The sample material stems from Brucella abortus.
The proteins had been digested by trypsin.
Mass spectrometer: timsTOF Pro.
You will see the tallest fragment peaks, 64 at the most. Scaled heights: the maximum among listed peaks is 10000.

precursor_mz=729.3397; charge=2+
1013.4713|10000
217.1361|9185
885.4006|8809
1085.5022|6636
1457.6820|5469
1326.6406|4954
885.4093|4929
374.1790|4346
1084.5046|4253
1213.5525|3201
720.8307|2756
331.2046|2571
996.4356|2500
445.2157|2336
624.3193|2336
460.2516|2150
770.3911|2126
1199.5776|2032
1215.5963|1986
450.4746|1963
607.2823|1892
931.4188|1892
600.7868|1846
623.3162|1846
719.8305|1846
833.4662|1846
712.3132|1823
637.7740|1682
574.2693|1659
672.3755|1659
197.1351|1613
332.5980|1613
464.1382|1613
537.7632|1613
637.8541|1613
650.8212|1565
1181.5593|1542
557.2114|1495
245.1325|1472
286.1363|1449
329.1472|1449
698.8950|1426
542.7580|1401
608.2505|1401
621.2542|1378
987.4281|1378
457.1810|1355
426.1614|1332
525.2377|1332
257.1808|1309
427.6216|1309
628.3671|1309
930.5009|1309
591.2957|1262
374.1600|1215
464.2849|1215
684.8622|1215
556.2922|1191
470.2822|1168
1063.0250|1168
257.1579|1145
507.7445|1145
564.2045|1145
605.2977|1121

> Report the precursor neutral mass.
The expression (m/z − 1.00728) × 2 evaluates to 1456.665 Da.

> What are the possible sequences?
MLEAQDFYEGVR, 0.99

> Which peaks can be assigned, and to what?
y3 (331.2046) | y4 (460.2516) | y5 (623.3162) | y6 (770.3911) | y7 (885.4093) | y8 (1013.4713) | y9 (1084.5046) | y9 2+ (542.7580) | y10 (1213.5525) | y10 2+ (607.2823) | y11 (1326.6406) | b2 (245.1325) | b3 (374.1790) | b4 (445.2157) | y2-NH3 (257.1579) | y5-H2O (605.2977) | y8-NH3 (996.4356) | a2 (217.1361) | p-NH3 2+ (720.8307) | p (1457.6820) | int(EAQ) (329.1472)

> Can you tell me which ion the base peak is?
The identity of the m/z 1013.4713 peak is y8: the last 8 residues (QDFYEGVR), charge 1+.

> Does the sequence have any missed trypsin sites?
It has none.